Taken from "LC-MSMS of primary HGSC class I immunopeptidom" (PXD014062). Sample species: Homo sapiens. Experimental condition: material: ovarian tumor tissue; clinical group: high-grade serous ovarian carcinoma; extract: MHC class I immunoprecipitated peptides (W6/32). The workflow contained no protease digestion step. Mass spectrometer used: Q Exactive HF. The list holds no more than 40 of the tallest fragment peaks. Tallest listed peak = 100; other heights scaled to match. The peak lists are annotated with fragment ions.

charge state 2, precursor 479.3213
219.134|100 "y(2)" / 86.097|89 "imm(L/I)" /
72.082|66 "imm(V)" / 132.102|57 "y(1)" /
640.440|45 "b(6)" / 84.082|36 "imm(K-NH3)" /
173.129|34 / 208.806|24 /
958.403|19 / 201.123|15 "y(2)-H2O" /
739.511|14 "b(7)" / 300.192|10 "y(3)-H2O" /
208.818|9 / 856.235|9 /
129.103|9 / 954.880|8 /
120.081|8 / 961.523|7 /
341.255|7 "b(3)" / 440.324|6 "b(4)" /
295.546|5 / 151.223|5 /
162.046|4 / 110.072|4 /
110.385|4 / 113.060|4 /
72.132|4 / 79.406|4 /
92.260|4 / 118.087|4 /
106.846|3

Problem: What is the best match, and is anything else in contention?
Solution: {"KVIVSLVSL": "almost certain, 99%"}

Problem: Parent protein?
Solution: Transmembrane protein 176B (TMEM176B, Q3YBM2), residues 217 to 225.

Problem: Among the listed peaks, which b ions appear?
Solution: b3, b4, b6 and b7.